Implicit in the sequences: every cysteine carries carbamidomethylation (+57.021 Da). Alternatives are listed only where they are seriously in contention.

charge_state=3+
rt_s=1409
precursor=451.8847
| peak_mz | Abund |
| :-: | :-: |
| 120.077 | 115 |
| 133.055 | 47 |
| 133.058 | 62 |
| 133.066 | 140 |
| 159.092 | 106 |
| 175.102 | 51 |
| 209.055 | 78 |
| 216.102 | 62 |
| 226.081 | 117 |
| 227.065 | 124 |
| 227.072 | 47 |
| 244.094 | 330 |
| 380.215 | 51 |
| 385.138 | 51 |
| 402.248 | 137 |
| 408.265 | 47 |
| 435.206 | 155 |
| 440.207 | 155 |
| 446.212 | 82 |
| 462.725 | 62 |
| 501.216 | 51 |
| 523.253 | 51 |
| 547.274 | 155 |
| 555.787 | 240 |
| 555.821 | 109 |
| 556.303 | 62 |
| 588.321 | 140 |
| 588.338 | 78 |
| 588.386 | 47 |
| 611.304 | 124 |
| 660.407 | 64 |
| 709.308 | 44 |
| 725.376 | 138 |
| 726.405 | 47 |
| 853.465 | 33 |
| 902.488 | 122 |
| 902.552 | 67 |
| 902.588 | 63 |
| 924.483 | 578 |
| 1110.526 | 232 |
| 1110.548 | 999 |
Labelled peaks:
| m/z | ion |
|---|---|
| 402.248 | y3 |
| 588.321 | y4 |
| 725.376 | y5 |
| 853.465 | y6 |
| 924.483 | y7 |
| 462.725 | y7^2 |
| 1110.548 | y8 |
| 555.787 | y8^2 |
| 244.094 | b2 |
| 501.216 | b4 |
| 547.274 | y8-NH3^2 |
| 611.304 | y9-NH3^2 |
| 226.081 | b2-H2O |
| 227.065 | b2-NH3 |
| 216.102 | a2 |
| 446.212 | prec-NH3^3 |
| 159.092 | imm(W) |
Rank 1: DQWAQHWINR
P(correct): 99%
Mods: none; Formula: C61H84N20O16; Error: -3.8 ppm; Intensity explained: 64%; Taxon: Opisthorchis viverrini; Observed mass: 1352.632 Da; Residues the ladder does not order: D1-Q2, I8-R10

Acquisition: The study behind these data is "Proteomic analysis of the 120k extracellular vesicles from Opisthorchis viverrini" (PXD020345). Origin (species): Opisthorchis viverrini. The peptides come from proteins digested with trypsin. These spectra were measured on TripleTOF 6600.